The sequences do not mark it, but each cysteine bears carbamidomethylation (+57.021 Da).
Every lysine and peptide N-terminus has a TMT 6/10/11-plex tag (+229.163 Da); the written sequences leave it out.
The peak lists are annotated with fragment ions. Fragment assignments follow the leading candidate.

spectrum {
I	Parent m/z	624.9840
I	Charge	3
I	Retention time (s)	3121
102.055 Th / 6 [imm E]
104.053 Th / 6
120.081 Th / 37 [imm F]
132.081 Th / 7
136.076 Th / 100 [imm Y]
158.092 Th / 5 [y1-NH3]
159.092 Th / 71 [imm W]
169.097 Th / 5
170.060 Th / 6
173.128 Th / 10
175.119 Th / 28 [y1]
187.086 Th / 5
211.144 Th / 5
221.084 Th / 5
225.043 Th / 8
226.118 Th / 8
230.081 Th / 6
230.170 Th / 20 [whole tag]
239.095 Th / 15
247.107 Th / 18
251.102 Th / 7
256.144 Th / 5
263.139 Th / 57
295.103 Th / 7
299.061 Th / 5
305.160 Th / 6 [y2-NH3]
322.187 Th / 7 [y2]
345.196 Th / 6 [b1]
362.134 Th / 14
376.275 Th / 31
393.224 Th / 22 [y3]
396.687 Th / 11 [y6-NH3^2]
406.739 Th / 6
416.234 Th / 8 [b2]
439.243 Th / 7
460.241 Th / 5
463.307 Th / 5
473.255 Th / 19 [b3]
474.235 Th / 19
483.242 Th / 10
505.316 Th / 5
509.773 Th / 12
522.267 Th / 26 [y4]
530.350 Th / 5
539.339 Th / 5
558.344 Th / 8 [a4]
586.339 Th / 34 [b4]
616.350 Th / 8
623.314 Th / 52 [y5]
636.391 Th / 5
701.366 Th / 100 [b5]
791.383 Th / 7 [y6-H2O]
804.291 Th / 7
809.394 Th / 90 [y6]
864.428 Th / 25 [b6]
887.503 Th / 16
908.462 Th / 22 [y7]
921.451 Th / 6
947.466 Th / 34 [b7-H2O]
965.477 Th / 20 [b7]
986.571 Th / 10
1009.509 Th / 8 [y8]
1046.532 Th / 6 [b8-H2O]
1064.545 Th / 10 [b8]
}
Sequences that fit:
1. DAGLDYTVWTEAFR | secure
Modified residues: only the fixed ones; Elemental formula: C83[13C]4H126N19[15N]O26; Calculated monoisotopic mass: 1871.9257 Da; Precursor error: +2.4 ppm; Matched intensity: 69%; Cleavages seen: 13 of 13; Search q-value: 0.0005; Precursor neutral mass: 1871.930 Da

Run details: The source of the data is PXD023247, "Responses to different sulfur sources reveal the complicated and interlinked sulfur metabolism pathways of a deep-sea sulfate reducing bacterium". Species of origin: Oceanidesulfovibrio marinus. Sample conditions: run type: fraction series; strain: CS1; material: cells. Proteins were cut into peptides with trypsin. The spectra come from Q Exactive Plus, and fragmentation was by HCD.